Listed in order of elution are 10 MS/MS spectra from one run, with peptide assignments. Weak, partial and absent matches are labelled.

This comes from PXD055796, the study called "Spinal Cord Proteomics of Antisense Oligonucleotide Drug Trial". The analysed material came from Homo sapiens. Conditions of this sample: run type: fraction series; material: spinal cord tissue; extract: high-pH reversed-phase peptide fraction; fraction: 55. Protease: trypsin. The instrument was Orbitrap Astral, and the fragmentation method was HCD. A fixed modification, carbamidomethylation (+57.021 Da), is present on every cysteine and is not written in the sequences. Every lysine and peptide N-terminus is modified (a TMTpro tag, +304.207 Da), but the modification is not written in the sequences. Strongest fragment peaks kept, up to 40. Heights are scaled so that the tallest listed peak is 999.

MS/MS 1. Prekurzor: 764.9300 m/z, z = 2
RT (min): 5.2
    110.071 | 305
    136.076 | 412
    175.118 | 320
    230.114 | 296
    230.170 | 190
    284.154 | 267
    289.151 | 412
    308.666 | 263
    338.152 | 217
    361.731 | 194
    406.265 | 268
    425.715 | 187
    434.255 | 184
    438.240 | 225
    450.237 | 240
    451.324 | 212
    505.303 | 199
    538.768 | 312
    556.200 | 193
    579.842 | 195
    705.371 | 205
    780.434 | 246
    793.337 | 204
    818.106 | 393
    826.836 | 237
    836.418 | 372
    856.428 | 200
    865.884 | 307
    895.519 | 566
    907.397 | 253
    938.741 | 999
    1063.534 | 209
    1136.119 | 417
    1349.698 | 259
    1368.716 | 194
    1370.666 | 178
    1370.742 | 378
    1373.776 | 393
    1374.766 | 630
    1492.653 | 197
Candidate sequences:
#1 EEAAMELK, 0.98
Molecular formula: C54[13C]14H115N11[15N]4O21S
Source protein: Myelin-oligodendrocyte glycoprotein (MOG, Q16653)
Identified fragments: 895.519 -> y5, 836.418 -> b5, 406.265 -> a1, 451.324 -> y1, 705.371 -> b4, 434.255 -> b1

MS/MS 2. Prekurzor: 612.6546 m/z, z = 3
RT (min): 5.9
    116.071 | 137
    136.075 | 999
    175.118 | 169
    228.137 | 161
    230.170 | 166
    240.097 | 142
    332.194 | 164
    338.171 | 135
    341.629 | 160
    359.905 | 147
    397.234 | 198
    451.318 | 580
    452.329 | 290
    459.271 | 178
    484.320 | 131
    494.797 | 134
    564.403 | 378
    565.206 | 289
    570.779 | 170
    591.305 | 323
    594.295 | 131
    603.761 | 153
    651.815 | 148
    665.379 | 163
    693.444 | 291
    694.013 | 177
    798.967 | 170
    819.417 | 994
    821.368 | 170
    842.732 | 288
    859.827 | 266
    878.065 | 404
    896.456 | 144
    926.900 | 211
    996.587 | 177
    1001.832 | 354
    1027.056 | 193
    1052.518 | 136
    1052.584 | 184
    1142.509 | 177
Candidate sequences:
#1 NGDIDYCELK isolated at M+1, 0.98
Molecular formula: C67[13C]14H129N15[15N]4O26S
Source protein: Neurexin-3 (NRXN3, Q9Y4C0)
Identified fragments: 136.075 -> immonium Y, 819.417 -> b5, 451.318 -> y1, 564.403 -> y2, 591.305 -> b3, 693.444 -> y3, 1142.509 -> b7

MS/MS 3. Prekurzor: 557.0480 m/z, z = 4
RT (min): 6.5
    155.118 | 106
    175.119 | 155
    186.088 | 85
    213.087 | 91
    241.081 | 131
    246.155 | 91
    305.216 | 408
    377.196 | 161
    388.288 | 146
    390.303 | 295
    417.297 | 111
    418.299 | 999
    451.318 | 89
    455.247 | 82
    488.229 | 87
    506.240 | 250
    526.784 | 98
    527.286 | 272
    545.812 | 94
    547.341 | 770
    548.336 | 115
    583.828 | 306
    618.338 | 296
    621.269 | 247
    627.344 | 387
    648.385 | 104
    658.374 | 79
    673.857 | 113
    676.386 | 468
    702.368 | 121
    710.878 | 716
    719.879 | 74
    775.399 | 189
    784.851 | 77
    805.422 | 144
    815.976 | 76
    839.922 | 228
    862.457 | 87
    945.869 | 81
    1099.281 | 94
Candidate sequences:
#1 LEEEGQS[Dehydrated]LKDEMAR, 0.85
#2 other, 0.15
Molecular formula: C82[13C]14H159N21[15N]4O32S
Source protein: Glial fibrillary acidic protein (GFAP, P14136)
Identified fragments: 418.299 -> b1, 547.341 -> b2, 710.878 -> y10++, 676.386 -> b3, 305.216 -> tag ion, 583.828 -> y7++, 618.338 -> y8++, 390.303 -> a1, 527.286 -> y6++, 506.240 -> y4, 621.269 -> y5, 839.922 -> y12++, 775.399 -> y11++, 377.196 -> y3, 175.119 -> y1, 805.422 -> b4, 702.368 -> y10-NH3++, 548.336 -> KD internal, 673.857 -> y9-NH3++, 648.385 -> a3, 246.155 -> y2, 488.229 -> y4-H2O, 186.088 -> GQ internal, 455.247 -> y9+++, 658.374 -> b3-H2O

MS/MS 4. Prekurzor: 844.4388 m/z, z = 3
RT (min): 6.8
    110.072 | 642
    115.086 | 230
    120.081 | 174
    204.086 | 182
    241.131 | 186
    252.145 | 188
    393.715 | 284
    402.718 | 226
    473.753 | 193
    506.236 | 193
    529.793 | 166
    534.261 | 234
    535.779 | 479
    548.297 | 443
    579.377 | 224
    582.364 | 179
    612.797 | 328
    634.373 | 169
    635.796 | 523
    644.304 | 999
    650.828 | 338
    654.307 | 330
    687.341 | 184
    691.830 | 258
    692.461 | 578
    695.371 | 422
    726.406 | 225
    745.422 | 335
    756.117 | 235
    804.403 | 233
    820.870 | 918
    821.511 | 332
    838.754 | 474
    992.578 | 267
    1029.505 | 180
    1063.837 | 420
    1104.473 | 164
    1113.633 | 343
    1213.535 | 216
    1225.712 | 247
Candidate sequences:
#1 AGDFHRN[Deamidated]DSIYEELQK, 0.50
#2 other, 0.50
Identified fragments: 644.304 -> b9-H2O++, 110.072 -> immonium H, 692.461 -> y3, 838.754 -> precursor-NH3+++, 548.297 -> b3, 695.371 -> b4, 1113.633 -> y6, 821.511 -> y4, 579.377 -> y2, 120.081 -> immonium F

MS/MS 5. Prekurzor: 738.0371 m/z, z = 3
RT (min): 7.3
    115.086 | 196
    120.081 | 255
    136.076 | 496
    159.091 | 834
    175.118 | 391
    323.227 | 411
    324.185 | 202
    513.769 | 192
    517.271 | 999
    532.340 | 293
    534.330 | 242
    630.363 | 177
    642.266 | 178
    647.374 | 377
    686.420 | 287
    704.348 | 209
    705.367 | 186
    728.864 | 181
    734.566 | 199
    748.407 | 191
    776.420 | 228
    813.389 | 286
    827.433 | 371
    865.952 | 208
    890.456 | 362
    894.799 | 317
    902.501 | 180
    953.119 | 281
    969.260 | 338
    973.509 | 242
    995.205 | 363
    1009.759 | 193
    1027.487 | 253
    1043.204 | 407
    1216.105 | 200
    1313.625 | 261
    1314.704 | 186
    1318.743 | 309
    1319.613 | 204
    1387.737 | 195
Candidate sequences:
#1 QVDENWYEGRIPGTSR isolated at M+1, 0.65
#2 QVDEN[Deamidated]WYEGRIPGTSR, 0.10
#3 other, 0.25
The 1 Da shift has two readings: isotope or deamidation.
Identified fragments for the first candidate: 517.271 -> y5, 159.091 -> immonium W, 136.076 -> immonium Y, 175.118 -> y1, 647.374 -> b3, 890.456 -> b5, 532.340 -> b2, 776.420 -> b4, 630.363 -> y6

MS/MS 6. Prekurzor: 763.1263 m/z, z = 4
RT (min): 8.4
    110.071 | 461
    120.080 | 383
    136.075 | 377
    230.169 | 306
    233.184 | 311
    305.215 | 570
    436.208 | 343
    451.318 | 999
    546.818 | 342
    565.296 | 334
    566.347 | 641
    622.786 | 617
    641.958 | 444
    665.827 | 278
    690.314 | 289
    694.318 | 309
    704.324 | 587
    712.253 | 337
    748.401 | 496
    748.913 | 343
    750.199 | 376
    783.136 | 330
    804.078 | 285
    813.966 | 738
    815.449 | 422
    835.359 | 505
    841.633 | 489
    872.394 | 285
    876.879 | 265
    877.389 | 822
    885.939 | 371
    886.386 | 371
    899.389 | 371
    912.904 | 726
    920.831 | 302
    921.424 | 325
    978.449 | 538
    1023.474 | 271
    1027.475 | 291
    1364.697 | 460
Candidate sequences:
#1 EMEQNNGHYFDTAIVNSDLDK isolated at M+1, 0.80
#2 other, 0.20
Identified fragments: 451.318 -> y1, 877.389 -> b12-NH3++, 912.904 -> b13-NH3++, 566.347 -> y2, 622.786 -> b8++, 704.324 -> b9++, 305.215 -> tag ion, 835.359 -> b11++, 110.071 -> immonium H, 120.080 -> immonium F, 136.075 -> immonium Y, 565.296 -> b2, 921.424 -> b13++, 1027.475 -> b15++, 876.879 -> b12-H2O++

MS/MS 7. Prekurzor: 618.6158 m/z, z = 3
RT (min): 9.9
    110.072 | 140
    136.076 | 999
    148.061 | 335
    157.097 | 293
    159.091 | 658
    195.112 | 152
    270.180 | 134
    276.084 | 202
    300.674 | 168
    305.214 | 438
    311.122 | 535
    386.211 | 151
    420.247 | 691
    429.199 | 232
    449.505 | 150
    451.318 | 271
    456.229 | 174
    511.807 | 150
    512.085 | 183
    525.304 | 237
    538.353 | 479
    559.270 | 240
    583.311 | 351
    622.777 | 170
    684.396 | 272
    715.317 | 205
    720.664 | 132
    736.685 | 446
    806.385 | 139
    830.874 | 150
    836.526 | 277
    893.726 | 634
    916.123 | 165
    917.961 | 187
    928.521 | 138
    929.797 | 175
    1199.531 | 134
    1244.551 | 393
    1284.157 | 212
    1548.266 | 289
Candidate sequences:
#1 DYTSCAQNWIYE, 0.70
#2 other, 0.30
Identified fragments: 136.076 -> immonium Y, 420.247 -> b1, 159.091 -> immonium W, 311.122 -> y2, 305.214 -> tag ion, 1244.551 -> b8, 583.311 -> b2, 148.061 -> y1

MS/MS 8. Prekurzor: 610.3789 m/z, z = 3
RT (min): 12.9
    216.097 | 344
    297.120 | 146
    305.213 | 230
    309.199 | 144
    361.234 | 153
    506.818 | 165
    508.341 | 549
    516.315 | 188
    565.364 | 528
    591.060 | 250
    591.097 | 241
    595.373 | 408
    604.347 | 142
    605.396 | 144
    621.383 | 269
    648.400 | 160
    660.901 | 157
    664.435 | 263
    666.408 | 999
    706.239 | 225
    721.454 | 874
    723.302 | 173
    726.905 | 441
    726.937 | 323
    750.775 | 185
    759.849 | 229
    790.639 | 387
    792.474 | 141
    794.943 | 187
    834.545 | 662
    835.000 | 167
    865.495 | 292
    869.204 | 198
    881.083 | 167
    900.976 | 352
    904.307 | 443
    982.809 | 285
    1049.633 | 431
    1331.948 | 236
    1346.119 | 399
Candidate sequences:
#1 FLVGLTGGIASGK isolated at M+1, 0.99
Molecular formula: C72[13C]14H144N16[15N]4O22
Source protein: Dephospho-CoA kinase domain-containing protein (DCAKD, Q8WVC6)
Identified fragments: 666.408 -> y4, 721.454 -> b4, 834.545 -> b5, 508.341 -> y2, 565.364 -> b2, 1049.633 -> b8, 595.373 -> y3, 216.097 -> TGG internal, 664.435 -> b3, 305.213 -> tag ion, 648.400 -> y4-H2O

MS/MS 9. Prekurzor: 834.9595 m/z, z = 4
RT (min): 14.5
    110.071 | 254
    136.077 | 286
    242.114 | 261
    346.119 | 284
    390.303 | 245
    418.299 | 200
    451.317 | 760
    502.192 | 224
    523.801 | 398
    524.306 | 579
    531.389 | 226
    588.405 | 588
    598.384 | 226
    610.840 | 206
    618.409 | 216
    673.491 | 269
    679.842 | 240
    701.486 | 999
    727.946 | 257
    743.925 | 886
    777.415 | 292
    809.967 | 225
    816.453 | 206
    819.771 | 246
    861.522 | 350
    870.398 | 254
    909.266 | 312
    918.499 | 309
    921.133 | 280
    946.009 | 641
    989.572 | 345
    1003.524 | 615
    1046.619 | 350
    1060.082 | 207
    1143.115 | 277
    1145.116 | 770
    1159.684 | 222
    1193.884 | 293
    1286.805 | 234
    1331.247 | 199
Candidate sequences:
#1 LLGLCQGLGIDGPSYPVAHFLSHFK isolated at M+2, 0.99
Molecular formula: C143[13C]14H242N34[15N]4O39S
Source protein: Carnosine synthase 1 (CARNS1, A5YM72)
Identified fragments: 701.486 -> b4, 743.925 -> y10++, 1145.116 -> y18++, 451.317 -> y1, 946.009 -> y14++, 1003.524 -> y15++, 588.405 -> b3, 861.522 -> b5, 1046.619 -> b7, 989.572 -> b6, 136.077 -> immonium Y, 346.119 -> CQG internal, 673.491 -> a4, 242.114 -> GPS internal, 110.071 -> immonium H, 390.303 -> a1, 531.389 -> b2, 598.384 -> y2, 1159.684 -> b8, 1060.082 -> y16++, 816.453 -> y11-H2O++, 418.299 -> b1

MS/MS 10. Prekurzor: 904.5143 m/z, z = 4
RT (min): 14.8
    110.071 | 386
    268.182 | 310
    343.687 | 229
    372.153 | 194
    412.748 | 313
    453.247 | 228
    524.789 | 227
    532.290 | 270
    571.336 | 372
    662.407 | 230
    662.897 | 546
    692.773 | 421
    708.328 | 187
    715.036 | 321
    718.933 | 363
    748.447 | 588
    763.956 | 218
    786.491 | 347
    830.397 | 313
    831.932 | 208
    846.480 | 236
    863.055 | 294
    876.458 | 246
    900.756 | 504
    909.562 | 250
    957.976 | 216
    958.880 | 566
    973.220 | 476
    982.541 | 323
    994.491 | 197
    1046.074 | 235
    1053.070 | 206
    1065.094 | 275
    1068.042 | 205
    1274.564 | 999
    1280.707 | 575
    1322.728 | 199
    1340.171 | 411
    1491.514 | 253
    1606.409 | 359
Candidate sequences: unidentified